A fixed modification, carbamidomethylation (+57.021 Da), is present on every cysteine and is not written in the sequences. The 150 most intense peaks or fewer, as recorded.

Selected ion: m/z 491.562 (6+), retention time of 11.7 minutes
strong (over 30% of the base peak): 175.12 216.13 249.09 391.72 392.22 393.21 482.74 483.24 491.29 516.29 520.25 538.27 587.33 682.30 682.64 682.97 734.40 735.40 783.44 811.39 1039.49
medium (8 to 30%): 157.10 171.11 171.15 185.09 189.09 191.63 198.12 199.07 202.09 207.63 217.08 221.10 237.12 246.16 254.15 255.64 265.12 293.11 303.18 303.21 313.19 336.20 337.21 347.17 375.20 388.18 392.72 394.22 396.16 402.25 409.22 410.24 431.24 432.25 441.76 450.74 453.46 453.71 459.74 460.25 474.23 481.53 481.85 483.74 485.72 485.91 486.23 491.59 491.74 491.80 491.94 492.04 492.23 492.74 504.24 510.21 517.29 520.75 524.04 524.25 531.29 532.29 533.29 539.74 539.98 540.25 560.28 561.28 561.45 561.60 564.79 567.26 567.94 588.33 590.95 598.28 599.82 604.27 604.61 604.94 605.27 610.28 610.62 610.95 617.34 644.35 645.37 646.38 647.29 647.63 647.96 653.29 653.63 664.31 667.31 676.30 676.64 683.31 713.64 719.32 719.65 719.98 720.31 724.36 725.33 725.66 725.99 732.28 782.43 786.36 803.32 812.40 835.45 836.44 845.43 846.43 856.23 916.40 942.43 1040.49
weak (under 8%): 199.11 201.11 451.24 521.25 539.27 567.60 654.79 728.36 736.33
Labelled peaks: 175.12 is y1, 303.21 is y2, 432.25 is y3, 724.36 is y5, 811.39 is y6, 942.43 is y7, 1039.49 is y8, 520.25 is y8++, 347.17 is y8+++, 664.31 is y10++, 728.36 is y11++, 485.91 is y11+++, 524.25 is y12+++, 567.26 is y13+++, 610.28 is y14+++, 653.29 is y15+++, 682.30 is y16+++, 216.13 is b2, 313.19 is b3, 157.10 is b3++, 410.24 is b4, 254.15 is b5++, 207.63 is y3-H2O++, 198.12 is b2-H2O, 199.11 is b2-NH3, 393.21 is b4-NH3, 394.22 is b4-NH3 iso1, 520.75 is y8++ iso1, 521.25 is y8++ iso2, 567.60 is y13+++ iso1, 567.94 is y13+++ iso2, 610.62 is y14+++ iso1, 610.95 is y14+++ iso2, 653.63 is y15+++ iso1, 682.64 is y16+++ iso1, 682.97 is y16+++ iso2, 683.31 is y16+++ iso3, 812.40 is y6 iso1, 1040.49 is y8 iso1
Suggested sequence: SKPPPTYESEEEDKCKPMSYEEKR
Reliability: 99%
Chemical formula: C125H194N32O46S2
Backbone bonds with an ion: 18 of 23
Source protein: Bromodomain-containing protein 4 (BRD4, O60885)
Protein positions: 593-616
Stretches of unproven order: S1-K2, T6-E8, C15-K16, Y20-E21

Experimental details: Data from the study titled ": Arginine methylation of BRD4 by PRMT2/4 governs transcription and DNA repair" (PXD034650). The sample analysed here came from Homo sapiens. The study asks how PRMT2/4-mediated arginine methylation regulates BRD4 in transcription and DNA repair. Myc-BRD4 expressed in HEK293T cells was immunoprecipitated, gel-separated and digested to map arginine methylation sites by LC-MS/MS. Experimental condition: strain: HEK293T; material: Myc-BRD4 immunoprecipitate gel band; genotype: overexpression of Myc-BRD4. The protein sample was treated with trypsin for digestion. Fragmentation by HCD; spectra measured on Orbitrap Fusion Lumos.